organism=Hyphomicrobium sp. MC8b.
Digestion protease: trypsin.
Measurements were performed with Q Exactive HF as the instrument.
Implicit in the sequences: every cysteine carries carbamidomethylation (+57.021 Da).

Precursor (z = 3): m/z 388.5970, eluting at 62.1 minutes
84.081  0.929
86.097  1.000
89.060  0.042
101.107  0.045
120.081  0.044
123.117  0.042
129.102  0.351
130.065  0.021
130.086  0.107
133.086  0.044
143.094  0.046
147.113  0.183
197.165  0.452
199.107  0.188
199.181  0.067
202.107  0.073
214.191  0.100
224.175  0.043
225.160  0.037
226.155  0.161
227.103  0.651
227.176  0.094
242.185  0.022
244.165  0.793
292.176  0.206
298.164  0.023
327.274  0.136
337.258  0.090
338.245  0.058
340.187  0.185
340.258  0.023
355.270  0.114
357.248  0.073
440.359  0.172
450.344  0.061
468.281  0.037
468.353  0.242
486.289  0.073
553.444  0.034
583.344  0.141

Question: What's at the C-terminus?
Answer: Lysine, written K.

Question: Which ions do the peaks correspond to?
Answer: 86.097 is immonium L/I; 84.081 is immonium K-NH3; 244.165 is y2; 227.103 is int PE; 129.102 is y1-H2O; 468.353 is b4; 292.176 is y5++; 199.107 is int PE-CO; 340.187 is int LPE; 147.113 is y1; 440.359 is a4; 226.155 is y2-H2O; 583.344 is y5; 327.274 is a3; 355.270 is b3; 130.086 is y1-NH3; 214.191 is a2; 227.176 is int IL; 337.258 is b3-H2O; 357.248 is y3; 486.289 is y4; 199.181 is int IL-CO; 450.344 is b4-H2O; 338.245 is b3-NH3; 101.107 is a1; 224.175 is b2-H2O; 225.160 is b2-NH3; 468.281 is y4-H2O; 340.258 is int ILL; 242.185 is b2

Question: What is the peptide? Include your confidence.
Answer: KILLLPEIPK
How sure: confident
Competing matches: none in contention

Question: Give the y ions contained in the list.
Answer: y1, y2, y3, y4 and y5.